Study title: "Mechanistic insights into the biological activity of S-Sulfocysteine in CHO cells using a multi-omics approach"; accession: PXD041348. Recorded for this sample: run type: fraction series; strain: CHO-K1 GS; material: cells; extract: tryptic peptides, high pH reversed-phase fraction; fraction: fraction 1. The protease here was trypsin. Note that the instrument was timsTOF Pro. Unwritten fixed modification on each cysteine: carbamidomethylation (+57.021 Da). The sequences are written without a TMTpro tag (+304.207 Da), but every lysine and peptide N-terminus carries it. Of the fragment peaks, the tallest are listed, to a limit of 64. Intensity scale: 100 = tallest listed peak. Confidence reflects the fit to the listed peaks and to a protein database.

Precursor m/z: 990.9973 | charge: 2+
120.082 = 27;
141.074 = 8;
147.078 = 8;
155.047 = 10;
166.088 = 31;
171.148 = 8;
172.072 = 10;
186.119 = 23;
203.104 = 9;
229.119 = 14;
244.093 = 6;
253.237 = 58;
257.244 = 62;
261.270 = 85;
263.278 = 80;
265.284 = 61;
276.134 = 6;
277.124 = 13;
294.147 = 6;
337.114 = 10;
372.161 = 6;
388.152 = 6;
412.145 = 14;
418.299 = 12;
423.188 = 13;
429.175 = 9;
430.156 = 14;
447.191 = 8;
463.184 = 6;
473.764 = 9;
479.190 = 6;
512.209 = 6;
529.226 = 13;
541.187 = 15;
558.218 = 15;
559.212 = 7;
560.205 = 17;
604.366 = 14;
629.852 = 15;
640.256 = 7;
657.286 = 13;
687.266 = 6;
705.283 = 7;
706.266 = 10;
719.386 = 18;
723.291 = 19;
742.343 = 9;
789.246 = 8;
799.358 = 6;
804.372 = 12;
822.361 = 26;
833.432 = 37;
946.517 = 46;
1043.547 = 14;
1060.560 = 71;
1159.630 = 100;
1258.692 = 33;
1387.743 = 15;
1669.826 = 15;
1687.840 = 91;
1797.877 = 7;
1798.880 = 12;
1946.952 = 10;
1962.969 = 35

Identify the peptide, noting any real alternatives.
LGEDNINVVEGNEQF
Probability: 99%

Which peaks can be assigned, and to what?
120.082 → Imm-F
166.088 → y1
172.072 → int(GN)
229.119 → int(VE)
244.093 → int(NE)
276.134 → y2-H2O
294.147 → y2
418.299 → b1
423.188 → y3
429.175 → int(GNEQ)
430.156 → int(EGNE)
604.366 → b3
705.283 → y6-H2O
706.266 → y6-NH3
719.386 → b4
723.291 → y6
822.361 → y7
833.432 → b5
946.517 → b6
1043.547 → b7-NH3
1060.560 → b7
1159.630 → b8
1258.692 → b9
1387.743 → b10
1669.826 → b13-H2O
1687.840 → b13
1797.877 → b14-H2O
1798.880 → b14-NH3